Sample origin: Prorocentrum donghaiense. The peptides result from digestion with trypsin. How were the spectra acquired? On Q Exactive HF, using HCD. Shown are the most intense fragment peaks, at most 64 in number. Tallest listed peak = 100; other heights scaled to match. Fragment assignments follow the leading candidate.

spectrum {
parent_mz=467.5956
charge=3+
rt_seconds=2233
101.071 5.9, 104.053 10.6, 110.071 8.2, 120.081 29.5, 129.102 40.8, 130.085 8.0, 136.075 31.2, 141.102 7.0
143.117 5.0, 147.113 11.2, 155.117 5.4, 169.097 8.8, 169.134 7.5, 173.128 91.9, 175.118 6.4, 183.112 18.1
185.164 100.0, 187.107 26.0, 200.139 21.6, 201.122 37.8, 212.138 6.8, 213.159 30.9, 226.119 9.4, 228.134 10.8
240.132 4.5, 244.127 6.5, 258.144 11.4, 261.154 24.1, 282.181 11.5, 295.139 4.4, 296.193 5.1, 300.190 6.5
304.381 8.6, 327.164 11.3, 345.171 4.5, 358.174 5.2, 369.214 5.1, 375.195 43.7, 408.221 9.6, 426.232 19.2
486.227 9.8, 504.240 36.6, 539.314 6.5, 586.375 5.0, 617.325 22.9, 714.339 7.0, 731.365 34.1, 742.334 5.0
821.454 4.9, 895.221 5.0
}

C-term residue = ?
K, that is, lysine.

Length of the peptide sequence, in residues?
Number of residues: 13.

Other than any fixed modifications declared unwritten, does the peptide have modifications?
Negative.

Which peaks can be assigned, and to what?
y1 147.113; y2 261.154; y3 375.195; y4 504.240; y5 617.325; y6 731.365; b2 213.159; b3 300.190; y1-H2O 129.102; y1-NH3 130.085; y2-NH3 244.127; y3-NH3 358.174; y4-H2O 486.227; y6-NH3 714.339; b3-H2O 282.181; b6-H2O 539.314; a2 185.164; internal-IS-CO 173.128; internal-IS-H2O 183.112; internal-IN-CO 200.139; internal-IS 201.122; internal-IN 228.134; internal-SLG-H2O 240.132; internal-SLG 258.144

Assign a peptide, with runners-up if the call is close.
VISLGSINLENNK 99%